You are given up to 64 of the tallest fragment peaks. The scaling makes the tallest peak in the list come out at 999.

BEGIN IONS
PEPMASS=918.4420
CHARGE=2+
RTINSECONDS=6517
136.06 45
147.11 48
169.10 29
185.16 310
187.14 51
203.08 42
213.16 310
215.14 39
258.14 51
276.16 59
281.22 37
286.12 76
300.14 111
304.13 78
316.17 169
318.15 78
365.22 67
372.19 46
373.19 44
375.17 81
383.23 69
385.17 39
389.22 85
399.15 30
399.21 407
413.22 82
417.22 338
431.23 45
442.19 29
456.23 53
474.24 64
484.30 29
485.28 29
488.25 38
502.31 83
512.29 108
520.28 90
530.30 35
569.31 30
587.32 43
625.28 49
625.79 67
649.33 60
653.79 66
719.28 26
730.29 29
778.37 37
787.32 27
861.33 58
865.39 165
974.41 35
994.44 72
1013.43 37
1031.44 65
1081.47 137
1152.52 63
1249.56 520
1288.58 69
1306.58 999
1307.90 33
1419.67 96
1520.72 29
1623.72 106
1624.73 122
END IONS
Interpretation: IVCTIGPASESEEMIEK [0.99]
Calculated mass: 1834.8693 Da; Share of listed intensity explained: 84%; Backbone bonds with an ion: 14 of 16; Source protein: Pyruvate kinase (pyk, Q99TG5); Location: 6-22; Stretches of unproven order: I1-V2, M14-I15
Peak labels:
- 1306.58: y12
- 1249.56: y11
- 399.21: b4-H2O
- 417.22: b4
- 185.16: a2
- 213.16: b2
- 316.17: b3
- 865.39: y7
- 1081.47: y9
- 1624.73: y15 13C
- 300.14: int CTI-H2O
- 512.29: b5-H2O
- 1623.72: y15
- 1419.67: y13
- 520.28: y4
- 389.22: a4
- 502.31: a5
- 375.17: int CTIG
- 304.13: int VCT
- 318.15: int CTI
- 286.12: int VCT-H2O
- 994.44: y8
- 1288.58: y12-H2O
- 625.79: y11++ 13C
- 653.79: y12++
- 1152.52: y10
- 649.33: y5
- 276.16: y2
- 258.14: y2-H2O
- 187.14: int TI-CO
- 625.28: y11++
- 147.11: y1
- 587.32: b6
- 203.08: int VC
- 215.14: int TI
- 385.17: int PASE
- 778.37: y6
- 530.30: b5
- 569.31: b6-H2O
- 1520.72: y14
- 169.10: int PA

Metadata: Biological source: Staphylococcus aureus. The sample: material: cytoplasmic proteins; method: label-free nanoLC-MS/MS. Protease: trypsin.